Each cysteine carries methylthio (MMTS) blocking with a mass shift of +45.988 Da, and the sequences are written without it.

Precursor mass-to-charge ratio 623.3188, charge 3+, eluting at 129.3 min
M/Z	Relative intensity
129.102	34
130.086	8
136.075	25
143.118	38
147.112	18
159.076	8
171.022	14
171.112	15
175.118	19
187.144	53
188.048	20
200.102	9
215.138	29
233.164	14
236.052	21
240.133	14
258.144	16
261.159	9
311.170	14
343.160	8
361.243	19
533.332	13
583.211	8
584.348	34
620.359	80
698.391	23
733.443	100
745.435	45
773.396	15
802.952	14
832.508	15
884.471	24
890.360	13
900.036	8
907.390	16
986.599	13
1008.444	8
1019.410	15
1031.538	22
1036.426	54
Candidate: NCYRPLNEVLSTATLK
How sure: confident, 99%
Formula: C80H134N22O25S2
Precursor mass error: +0.7 ppm
Intensity explained: 59%
Backbone bonds with an ion: 9 of 15
Species: Saccharomyces cerevisiae
Precursor neutral mass: 1866.935 Da
Peaks accounted for: 733.443 is y7+, 620.359 is y6+, 1036.426 is b8+, 187.144 is int TL-CO, 129.102 is y1-H2O+, 215.138 is int TL, 136.075 is imm(Y), 236.052 is a2+, 361.243 is y3+, 147.112 is y1+, 907.390 is b7+, 1019.410 is b8-NH3+, 832.508 is y8+, 802.952 is y14++, 533.332 is y5+, 890.360 is b7-NH3+, 583.211 is b4+, 130.086 is y1-NH3+, 343.160 is int NEV

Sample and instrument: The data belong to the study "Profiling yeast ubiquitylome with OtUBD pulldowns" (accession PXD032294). Organism of origin: Saccharomyces cerevisiae. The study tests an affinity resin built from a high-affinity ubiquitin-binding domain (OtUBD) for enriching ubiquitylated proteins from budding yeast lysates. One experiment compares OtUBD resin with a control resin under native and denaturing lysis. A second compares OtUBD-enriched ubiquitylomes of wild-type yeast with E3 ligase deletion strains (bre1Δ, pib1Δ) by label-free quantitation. Peptides were produced with trypsin as the protease. Instrument used: Q Exactive.